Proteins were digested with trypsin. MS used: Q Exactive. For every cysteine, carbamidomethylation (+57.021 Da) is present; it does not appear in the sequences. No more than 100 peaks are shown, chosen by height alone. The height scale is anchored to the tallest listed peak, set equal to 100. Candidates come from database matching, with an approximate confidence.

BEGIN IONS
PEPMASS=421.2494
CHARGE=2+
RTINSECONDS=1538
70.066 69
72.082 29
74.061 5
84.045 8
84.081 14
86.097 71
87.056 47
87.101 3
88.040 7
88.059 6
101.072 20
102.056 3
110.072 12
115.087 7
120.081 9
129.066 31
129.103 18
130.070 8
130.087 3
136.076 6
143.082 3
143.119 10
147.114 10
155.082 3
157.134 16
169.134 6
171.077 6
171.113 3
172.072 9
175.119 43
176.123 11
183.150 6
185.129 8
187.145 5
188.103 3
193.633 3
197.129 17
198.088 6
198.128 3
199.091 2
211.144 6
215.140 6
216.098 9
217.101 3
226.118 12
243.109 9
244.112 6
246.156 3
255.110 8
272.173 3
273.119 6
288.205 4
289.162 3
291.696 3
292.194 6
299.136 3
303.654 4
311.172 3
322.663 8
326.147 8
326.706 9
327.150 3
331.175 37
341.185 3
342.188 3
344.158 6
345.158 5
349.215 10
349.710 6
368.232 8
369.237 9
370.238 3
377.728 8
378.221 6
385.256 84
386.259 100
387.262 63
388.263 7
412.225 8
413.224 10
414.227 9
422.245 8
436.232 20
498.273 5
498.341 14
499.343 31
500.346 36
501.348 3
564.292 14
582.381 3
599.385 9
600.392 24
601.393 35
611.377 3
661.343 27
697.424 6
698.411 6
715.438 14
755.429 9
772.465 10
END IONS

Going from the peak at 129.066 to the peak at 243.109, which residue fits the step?
The distance between the peaks is 114.043, which fits the residue mass of asparagine (N), 114.043.

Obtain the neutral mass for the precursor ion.
Computed: 840.484 Da. Method: (m/z − 1.00728) × 2.

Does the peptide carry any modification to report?
None to report.

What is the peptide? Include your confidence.
AGNTLPIR - 99%

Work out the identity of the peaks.
ion	m/z
P immonium	70.066
T immonium	74.061
L/I immonium	86.097
N immonium	87.056
L/I immonium 13C	87.101
N immonium 13C	88.059
a2	101.072
b2	129.066
b2 13C	130.070
y1	175.119
y1 13C	176.123
b3	243.109
internal-GNT-H2O	255.110
internal-GNT	273.119
y2	288.205
b4-H2O	326.147
b4-H2O 13C	327.150
b4	344.158
y3-NH3	368.232
y3	385.256
y4	498.341
y5	599.385

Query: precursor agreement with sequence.
m/z calculated: 421.2482. Resulting error: +3.0 ppm.

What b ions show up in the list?
b2, b3 and b4.

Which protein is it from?
Large ribosomal subunit protein uL2 (rplB, A0AA88ZB59, Burkholderia cepacia), residues 126 to 133 (other genes whose proteins hold it: 1).